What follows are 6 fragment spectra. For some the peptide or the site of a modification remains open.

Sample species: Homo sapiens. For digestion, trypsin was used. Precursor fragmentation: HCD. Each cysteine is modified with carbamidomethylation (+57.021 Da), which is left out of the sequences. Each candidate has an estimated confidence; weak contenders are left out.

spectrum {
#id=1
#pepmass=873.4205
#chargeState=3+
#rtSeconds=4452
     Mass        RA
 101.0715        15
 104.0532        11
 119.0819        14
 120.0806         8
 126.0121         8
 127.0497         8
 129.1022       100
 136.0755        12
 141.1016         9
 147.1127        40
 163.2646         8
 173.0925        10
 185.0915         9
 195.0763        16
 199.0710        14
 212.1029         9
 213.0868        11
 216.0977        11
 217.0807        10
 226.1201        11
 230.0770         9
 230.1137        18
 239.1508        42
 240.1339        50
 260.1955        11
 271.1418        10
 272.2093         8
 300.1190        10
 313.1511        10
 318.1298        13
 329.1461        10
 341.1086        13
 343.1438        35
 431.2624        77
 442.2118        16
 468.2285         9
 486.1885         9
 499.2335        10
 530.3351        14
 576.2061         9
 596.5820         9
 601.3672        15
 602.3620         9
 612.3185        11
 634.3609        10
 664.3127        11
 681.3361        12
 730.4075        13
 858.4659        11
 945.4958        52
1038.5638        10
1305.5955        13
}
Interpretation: QKPMNVGLSETQN(deam)GGMSQEAVGNIK, high, 85%
PTMs: deamidation on N13
Species: Homo sapiens
What each peak is:
mz,ion
101.0715,a1
104.0532,imm(M)
120.0806,b2-H2O++
129.1022,y1-H2O
147.1127,y1
199.0710,internal SE-H2O
212.1029,internal TQ-H2O
216.0977,internal SQ
217.0807,internal SE
230.0770,internal N(deam)GG
230.1137,internal TQ
239.1508,b2-H2O
240.1339,b2-NH3
260.1955,y2
271.1418,internal NVG
300.1190,internal SET-H2O
318.1298,internal SET
329.1461,internal QEA
343.1438,internal PMN
431.2624,y4
442.2118,internal PMNV
468.2285,b4-NH3
499.2335,internal PMNVG
530.3351,y5
601.3672,y6
612.3185,internal PMNVGL
681.3361,b6-NH3
730.4075,y7
858.4659,y8
945.4958,y9
1305.5955,y13

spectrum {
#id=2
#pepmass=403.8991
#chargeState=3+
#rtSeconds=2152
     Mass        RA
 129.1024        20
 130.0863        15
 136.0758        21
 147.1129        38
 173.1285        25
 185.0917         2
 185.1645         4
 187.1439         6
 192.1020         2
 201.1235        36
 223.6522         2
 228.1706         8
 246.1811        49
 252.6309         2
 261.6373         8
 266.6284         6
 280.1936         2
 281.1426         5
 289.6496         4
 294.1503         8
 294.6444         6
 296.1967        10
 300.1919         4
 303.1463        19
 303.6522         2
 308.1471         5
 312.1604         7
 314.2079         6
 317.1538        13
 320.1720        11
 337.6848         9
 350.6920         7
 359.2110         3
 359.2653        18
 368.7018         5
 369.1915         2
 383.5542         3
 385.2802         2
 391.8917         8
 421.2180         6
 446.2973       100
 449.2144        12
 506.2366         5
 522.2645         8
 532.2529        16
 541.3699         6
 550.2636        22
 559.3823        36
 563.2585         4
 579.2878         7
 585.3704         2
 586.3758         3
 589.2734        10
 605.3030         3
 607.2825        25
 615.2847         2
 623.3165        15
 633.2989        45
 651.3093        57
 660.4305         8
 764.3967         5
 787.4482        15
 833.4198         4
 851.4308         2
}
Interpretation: YRETTLSLVK, very high, 99%
PTMs: none
Species: Homo sapiens
What each peak is:
mz,ion
129.1024,y1-H2O
130.0863,y1-NH3
136.0758,imm(Y)
147.1129,y1
173.1285,internal LS-CO
201.1235,internal LS
223.6522,y4++
228.1706,y2-H2O
246.1811,y2
266.6284,b4-H2O++
280.1936,y5++
296.1967,internal LSL-H2O
300.1919,internal SLV
303.1463,b2-NH3
314.2079,internal LSL
317.1538,b5-H2O++
320.1720,b2
359.2653,y3
421.2180,a3
446.2973,y4
449.2144,b3
522.2645,a4
532.2529,b4-H2O
541.3699,y5-H2O
550.2636,b4
559.3823,y5
623.3165,a5
633.2989,b5-H2O
651.3093,b5
660.4305,y6
764.3967,b6
833.4198,b7-H2O
851.4308,b7

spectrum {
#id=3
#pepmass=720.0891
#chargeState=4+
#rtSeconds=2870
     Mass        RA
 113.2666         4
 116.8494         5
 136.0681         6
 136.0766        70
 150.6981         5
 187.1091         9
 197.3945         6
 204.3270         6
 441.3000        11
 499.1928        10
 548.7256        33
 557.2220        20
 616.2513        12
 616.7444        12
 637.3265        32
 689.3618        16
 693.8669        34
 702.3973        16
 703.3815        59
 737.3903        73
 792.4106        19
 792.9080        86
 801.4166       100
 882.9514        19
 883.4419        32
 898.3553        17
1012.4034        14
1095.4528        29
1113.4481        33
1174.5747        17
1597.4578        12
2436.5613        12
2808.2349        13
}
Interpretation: VDQSHSEDNTYQSLVEQLDQEREK, high, 90%
PTMs: none
Species: Homo sapiens
What each peak is:
mz,ion
136.0766,imm(Y)
187.1091,a2
557.2220,b10++
637.3265,y10++
689.3618,y5
693.8669,y11++
737.3903,y12++
792.4106,y13-H2O++
792.9080,y13-NH3++
801.4166,y13++
882.9514,y14++
898.3553,b8
1012.4034,b9
1095.4528,b10-H2O
1113.4481,b10
1174.5747,y9

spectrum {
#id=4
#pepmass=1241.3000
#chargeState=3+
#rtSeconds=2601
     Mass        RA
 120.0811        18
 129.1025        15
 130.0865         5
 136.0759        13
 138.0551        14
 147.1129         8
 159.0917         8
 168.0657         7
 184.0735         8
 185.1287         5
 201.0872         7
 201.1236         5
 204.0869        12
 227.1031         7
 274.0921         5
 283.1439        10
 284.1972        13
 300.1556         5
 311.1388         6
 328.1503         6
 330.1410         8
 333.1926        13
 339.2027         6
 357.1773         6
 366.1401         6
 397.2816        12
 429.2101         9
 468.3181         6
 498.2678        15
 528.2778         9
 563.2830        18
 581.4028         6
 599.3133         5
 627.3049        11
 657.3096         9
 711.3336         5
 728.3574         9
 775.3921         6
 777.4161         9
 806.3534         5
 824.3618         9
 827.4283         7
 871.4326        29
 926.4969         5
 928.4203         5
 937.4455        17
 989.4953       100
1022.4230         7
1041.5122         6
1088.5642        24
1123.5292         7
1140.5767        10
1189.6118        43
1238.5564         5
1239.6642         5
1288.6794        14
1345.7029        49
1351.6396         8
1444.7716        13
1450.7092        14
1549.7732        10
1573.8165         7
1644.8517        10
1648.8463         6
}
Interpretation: YFPETWIWDLVVVNSAGVAEVGVTVPDTITEWK with an M+1 precursor, moderate, 70%; YFPETWIWDLVVVN(deam)SAGVAEVGVTVPDTITEWK, very low, 20%
Species: Homo sapiens
What each peak is for the leading candidate:
mz,ion
120.0811,imm(F)
129.1025,y1-H2O
130.0865,y1-NH3
136.0759,imm(Y)
147.1129,y1
159.0917,imm(W)
201.0872,internal AE
201.1236,internal VT
227.1031,internal PE
283.1439,a2
300.1556,internal VAE
311.1388,b2
328.1503,internal PET
330.1410,internal NSAG
333.1926,y2
357.1773,internal GVAE
563.2830,y4
657.3096,internal PDTITE
777.4161,y6
806.3534,b6-H2O
824.3618,b6
937.4455,b7
989.4953,y8
1088.5642,y9
1123.5292,b8
1189.6118,y10
1238.5564,b9
1288.6794,y11
1345.7029,y12
1351.6396,b10
1444.7716,y13
1450.7092,b11
1549.7732,b12
1573.8165,y14
1644.8517,y15
1648.8463,b13

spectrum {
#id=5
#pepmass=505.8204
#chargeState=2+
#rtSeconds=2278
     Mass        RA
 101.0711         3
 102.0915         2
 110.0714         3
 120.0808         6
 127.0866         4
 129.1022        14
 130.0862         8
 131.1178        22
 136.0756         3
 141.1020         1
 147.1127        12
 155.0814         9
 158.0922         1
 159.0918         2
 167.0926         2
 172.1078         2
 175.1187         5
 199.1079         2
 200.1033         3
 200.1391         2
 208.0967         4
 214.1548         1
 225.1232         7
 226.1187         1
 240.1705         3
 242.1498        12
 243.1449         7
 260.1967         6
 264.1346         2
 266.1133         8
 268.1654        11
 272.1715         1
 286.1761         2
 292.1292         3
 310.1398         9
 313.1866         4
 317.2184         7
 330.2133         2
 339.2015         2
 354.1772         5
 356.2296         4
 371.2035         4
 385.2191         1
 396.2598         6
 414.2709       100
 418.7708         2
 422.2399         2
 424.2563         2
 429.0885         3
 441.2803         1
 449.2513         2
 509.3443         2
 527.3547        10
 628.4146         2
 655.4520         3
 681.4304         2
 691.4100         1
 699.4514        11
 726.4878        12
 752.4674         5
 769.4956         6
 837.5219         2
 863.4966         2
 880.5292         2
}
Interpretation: (carb)-IQAKIPGLK, moderate, 70%; IQAK(carb)IPGLK, very low, 30%
Species: Homo sapiens
What each peak is for the leading candidate:
mz,ion
101.0711,imm(Q)
127.0866,internal PG-CO
129.1022,a1
130.0862,y1-NH3
147.1127,y1
155.0814,internal PG
172.1078,internal QA-CO
200.1033,internal QA
200.1391,internal AK
260.1967,y2
268.1654,internal IPG
317.2184,y3
339.2015,b6-NH3++
396.2598,y4-H2O
414.2709,y4
424.2563,b8-NH3++
441.2803,internal QAKI
527.3547,y5
655.4520,y6
726.4878,y7
837.5219,y8-NH3

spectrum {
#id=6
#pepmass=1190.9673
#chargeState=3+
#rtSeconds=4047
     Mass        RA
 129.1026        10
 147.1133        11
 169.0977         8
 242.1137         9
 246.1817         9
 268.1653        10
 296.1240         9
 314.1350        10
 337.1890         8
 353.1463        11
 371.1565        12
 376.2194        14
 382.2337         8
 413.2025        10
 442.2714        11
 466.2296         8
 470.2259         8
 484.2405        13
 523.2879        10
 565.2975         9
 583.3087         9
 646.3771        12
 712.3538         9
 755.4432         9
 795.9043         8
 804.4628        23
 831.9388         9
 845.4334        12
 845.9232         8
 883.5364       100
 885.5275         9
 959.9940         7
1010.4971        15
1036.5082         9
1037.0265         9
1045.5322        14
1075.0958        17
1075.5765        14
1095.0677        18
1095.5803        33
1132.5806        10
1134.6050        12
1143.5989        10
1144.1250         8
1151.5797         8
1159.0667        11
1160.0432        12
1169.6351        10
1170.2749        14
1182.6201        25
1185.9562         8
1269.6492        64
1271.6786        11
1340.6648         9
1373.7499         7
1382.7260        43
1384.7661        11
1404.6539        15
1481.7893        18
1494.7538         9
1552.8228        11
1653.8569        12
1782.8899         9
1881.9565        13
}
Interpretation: IGPSEVENALM(ox)KHPAVVETAVISSPDPVRGEVVK, high, 90%
PTMs: oxidation on M11
Species: Homo sapiens
What each peak is:
mz,ion
129.1026,y1-H2O
147.1133,y1
242.1137,internal GPS
246.1817,y2
268.1653,b3
296.1240,internal PSE-H2O
314.1350,internal PSE
337.1890,b4-H2O
371.1565,internal GPSE
413.2025,internal PSEV
442.2714,y8++
466.2296,b5-H2O
484.2405,b5
565.2975,b6-H2O
583.3087,b6
712.3538,b7
795.9043,b15++
845.4334,b16++
883.5364,y8
1037.0265,b20-NH3++
1045.5322,b20++
1075.0958,y21++
1095.0677,b21++
1169.6351,p-CH4SO+++